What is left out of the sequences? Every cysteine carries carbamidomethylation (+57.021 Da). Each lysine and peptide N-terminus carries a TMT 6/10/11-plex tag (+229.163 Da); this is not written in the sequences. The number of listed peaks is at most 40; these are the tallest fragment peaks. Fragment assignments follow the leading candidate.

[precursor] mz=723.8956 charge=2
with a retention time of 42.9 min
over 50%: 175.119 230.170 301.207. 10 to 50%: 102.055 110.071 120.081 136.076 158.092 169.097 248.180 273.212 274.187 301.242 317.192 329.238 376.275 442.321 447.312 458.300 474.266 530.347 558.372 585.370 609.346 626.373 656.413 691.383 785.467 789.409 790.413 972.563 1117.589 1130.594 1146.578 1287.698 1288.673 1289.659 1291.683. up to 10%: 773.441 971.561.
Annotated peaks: 175.119 (y1), 317.192 (y3), 1146.578 (y10), 301.207 (b1), 626.373 (b4), 773.441 (b5), 1130.594 (b8), 158.092 (y1-NH3), 273.212 (a1), 102.055 (imm E), 120.081 (imm F), 230.170 (tag ion)
Candidate sequences:
1. APVEFIEN(deam)AAR (firm)
Modifications: deamidation on N8
Elemental formula: C62[13C]4H104N15[15N]O20
Monoisotopic mass: 1445.7717 Da
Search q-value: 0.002
Protein match: Acetyl-coenzyme A carboxylase carboxyl transferase subunits beta/alpha (DQK91_13290, A0A6P1ZHS4)
Species: Oceanidesulfovibrio marinus
Observed mass: 1445.777 Da

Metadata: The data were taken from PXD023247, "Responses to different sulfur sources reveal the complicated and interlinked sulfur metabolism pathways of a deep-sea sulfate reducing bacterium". Sample source (organism): Oceanidesulfovibrio marinus. Sample conditions: run type: fraction series; strain: CS1; material: cells. Digestion was done with trypsin. Instrument: Q Exactive Plus (fragmentation by HCD).